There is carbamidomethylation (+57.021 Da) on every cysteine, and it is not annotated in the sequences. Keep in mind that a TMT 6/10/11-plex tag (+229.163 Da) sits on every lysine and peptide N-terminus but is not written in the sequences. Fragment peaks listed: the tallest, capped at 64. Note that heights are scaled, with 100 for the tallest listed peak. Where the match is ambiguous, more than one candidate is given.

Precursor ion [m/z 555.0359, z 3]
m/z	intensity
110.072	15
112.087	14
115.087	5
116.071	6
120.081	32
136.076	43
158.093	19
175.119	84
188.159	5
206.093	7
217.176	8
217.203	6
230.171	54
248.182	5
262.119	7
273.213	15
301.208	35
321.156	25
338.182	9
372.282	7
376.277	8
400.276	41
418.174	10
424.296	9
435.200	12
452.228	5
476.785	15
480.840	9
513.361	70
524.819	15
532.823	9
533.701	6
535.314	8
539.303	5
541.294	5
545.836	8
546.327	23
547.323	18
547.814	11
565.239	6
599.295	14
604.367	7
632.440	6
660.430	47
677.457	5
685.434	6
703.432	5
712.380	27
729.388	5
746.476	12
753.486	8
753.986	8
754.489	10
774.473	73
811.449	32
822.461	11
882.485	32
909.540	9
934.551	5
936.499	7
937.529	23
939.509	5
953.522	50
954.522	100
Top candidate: KLFLVNNK
Posterior probability: 90%
PTMs: only the fixed ones; Molecular formula: C70[13C]12H138N15[15N]3O17; Calculated mass: 1662.0801 Da; Error: +3.5 ppm; Explained intensity: 10%; Bonds covered: 4 of 7; Order taken from the database: K1-F3
Fragment assignments:
- 120.08: Imm-F
- 230.17: tag ion
- 376.28: y1
- 424.30: b3++
- 480.84: b4++
- 604.37: y3
- 703.43: y4

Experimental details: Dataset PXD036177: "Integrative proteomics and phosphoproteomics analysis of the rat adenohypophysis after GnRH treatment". Material from Rattus norvegicus was analysed. Sample details: material: adenohypophysis; multiplexed conditions: negative control and GnRH (gonadorelin) treated. Cleavage enzyme: trypsin. The instrument was Q Exactive HF, and the fragmentation method was HCD.